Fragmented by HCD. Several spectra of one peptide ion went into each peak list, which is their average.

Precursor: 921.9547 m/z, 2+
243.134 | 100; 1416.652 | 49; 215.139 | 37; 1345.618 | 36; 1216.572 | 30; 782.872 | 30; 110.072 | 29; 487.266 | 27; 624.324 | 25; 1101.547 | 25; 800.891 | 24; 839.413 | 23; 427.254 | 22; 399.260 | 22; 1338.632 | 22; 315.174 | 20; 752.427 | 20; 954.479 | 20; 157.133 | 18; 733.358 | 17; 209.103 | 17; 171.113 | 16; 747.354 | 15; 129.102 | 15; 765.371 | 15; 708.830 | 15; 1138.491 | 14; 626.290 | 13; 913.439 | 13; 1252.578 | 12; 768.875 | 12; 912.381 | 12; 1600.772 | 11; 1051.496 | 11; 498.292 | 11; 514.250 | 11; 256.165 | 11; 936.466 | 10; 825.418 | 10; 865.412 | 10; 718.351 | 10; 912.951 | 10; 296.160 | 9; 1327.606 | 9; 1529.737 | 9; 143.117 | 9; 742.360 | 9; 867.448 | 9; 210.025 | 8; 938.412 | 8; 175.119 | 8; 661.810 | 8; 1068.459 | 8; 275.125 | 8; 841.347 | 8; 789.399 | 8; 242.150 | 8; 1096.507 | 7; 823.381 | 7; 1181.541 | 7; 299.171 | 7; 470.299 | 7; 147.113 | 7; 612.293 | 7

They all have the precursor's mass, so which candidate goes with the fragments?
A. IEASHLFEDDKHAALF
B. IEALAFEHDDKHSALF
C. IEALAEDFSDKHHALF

The answer is C. Looking at matched b and y ions, we get 9 for A, 14 for B and 22 for C.

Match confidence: 0.99
Fragment annotation: b2 (243.134), y12 (1416.652), a2 (215.139), y11 (1345.618), y10 (1216.572), b14(2+) (782.872), imm(H) (110.072), y4 (487.266), y5 (624.324), y9 (1101.547), y14(2+) (800.891), b15(2+) (839.413), b4 (427.254), a4 (399.260), b12-H2O (1338.632), y6 (752.427), y8 (954.479), int HA (209.103), b13(2+) (747.354), y13(2+) (765.371), y12(2+) (708.830), parent-NH3(2+) (913.439), y14 (1600.772), b5 (498.292), int ALA (256.165), y8-H2O (936.466), y15(2+) (865.412), parent-H2O(2+) (912.951), b3-H2O (296.160), y11-H2O (1327.606), y13 (1529.737), b7 (742.360), y7 (867.448), int HH (275.125), a5 (470.299)